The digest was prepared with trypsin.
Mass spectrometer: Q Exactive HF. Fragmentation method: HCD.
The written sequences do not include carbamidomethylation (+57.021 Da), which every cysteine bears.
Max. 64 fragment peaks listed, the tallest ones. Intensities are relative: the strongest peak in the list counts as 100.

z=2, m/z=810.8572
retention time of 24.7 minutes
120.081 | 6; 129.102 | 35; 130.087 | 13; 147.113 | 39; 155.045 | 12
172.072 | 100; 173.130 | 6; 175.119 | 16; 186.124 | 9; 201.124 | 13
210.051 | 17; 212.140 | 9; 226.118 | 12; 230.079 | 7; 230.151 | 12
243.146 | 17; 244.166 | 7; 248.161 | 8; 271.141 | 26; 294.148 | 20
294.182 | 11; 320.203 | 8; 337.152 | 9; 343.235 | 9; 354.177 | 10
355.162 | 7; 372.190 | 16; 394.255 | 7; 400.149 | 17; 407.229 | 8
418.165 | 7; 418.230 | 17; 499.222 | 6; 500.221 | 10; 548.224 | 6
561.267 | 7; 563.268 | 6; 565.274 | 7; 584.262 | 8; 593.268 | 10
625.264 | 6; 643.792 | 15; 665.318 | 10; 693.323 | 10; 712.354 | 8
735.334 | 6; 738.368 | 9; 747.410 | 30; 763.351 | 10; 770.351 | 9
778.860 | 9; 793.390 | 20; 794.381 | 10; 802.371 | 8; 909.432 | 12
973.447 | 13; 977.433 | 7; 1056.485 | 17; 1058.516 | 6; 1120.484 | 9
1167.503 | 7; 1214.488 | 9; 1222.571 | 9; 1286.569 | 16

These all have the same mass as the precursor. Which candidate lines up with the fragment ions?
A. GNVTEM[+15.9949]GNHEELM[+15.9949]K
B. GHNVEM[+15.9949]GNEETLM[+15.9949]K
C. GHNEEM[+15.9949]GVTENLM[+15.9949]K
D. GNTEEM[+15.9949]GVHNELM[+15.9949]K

Answer A: GNVTEM[+15.9949]GNHEELM[+15.9949]K. Matching b and y ions: 12 for A, 4 for B, 4 for C and 5 for D.

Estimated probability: 99%
Assigned peaks: 129.102 [y1-H2O], 130.087 [y1-NH3], 147.113 [y1], 155.045 [b2-NH3], 172.072 [b2], 230.151 [y2-CH4SO], 243.146 [a3], 271.141 [b3], 294.148 [y2], 343.235 [y3-CH4SO], 354.177 [b4-H2O], 355.162 [b4-NH3], 372.190 [b4], 407.229 [y3], 593.268 [y10-CH4SO++], 625.264 [y10++], 665.318 [y5], 778.860 [parent-CH4SO++], 802.371 [y6], 973.447 [y8], 1056.485 [y9-CH4SO], 1120.484 [y9], 1214.488 [b11], 1286.569 [y11-CH4SO]